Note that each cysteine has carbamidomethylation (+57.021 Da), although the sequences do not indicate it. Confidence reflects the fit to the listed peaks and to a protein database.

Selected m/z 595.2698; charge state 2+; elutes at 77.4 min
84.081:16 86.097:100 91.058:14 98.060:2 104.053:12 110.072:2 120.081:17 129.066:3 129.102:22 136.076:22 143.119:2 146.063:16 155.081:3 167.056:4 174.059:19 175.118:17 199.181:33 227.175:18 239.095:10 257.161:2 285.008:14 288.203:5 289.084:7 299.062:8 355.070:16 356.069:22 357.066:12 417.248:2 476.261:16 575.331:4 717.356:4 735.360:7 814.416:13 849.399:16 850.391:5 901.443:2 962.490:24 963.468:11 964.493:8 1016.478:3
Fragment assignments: 86.097 -> imm(L/I); 174.059 -> b1; 175.118 -> y1; 146.063 -> a1; 814.416 -> y6; 104.053 -> imm(M); 289.084 -> b2; 288.203 -> y2; 717.356 -> y5; 1016.478 -> y8; 901.443 -> y7; 417.248 -> y3
Peptide matches: {"(+42.01)-MDSPNWELR": 0.99}
Molecular formula: C51H76N14O17S | Precursor error: +1.4 ppm | Explained intensity: 37% | Bonds covered: 7 of 8 | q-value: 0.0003 | Observed mass: 1188.525 Da | Order not shown by the fragments: N5-W6
Probably co-isolated: LILNCVGPFR [z=2] - 227.175 -> b2; 476.261 -> y4; 575.331 -> y5; 735.360 -> y6; 849.399 -> y7; 962.490 -> y8

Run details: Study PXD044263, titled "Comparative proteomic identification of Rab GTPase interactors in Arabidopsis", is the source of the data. Origin (species): Arabidopsis thaliana. Conditions of this sample: strain: Col-0; material: roots; treatment: naphthyl acetic acid; dose: 5 µM; time: 3 days after treatment (17 days growth); medium: 0.3x Murashige and Skoog, 1% sucrose, liquid; extract: anti-GFP co-immunoprecipitation of crosslinked microsomes. For digestion, trypsin was used. The measurements were made on Q Exactive.